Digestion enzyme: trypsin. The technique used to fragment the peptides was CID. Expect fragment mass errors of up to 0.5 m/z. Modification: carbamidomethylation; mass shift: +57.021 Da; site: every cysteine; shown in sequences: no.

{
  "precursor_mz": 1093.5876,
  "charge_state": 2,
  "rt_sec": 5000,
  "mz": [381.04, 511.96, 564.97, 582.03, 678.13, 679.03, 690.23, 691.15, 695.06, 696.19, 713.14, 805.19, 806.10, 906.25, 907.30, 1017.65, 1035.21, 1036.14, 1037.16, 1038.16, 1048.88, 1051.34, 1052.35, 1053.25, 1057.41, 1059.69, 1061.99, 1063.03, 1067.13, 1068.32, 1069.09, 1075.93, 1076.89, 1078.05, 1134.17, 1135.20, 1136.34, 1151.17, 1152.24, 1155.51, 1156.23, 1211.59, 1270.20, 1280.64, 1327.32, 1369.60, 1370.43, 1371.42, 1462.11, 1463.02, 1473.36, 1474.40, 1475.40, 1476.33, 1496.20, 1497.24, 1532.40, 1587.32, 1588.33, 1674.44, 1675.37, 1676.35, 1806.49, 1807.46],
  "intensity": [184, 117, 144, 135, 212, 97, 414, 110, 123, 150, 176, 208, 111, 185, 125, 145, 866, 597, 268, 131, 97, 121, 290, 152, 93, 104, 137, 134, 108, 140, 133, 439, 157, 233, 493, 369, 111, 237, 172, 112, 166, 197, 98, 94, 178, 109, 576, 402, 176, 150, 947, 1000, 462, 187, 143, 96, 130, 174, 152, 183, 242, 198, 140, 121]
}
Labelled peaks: [(381.04, "y3 or b4-H2O"), (511.96, "b5"), (690.23, "y6"), (691.15, "y6 13C"), (695.06, "b7-H2O"), (696.19, "b7-NH3"), (713.14, "b7"), (805.19, "y7"), (806.10, "y7 13C"), (906.25, "y8"), (907.30, "y8 13C"), (1035.21, "y9"), (1036.14, "y9 13C"), (1052.35, "b10"), (1053.25, "b10 13C"), (1134.17, "y10"), (1135.20, "y10 13C"), (1151.17, "b11"), (1152.24, "b11 13C"), (1473.36, "y13"), (1474.40, "y13 13C"), (1674.44, "y15 or b16-H2O")]
Candidate peptides:
- GLDLLSNPELVETDPVISFK | probable
Formula: C99H160N22O33
Theoretical neutral mass: 2185.1518 Da
Precursor error: +4.0 ppm
Matched intensity: 49%
Bonds covered: 7 of 19
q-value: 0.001
Observed mass: 2185.161 Da
Cleavage: one end was not made by the enzyme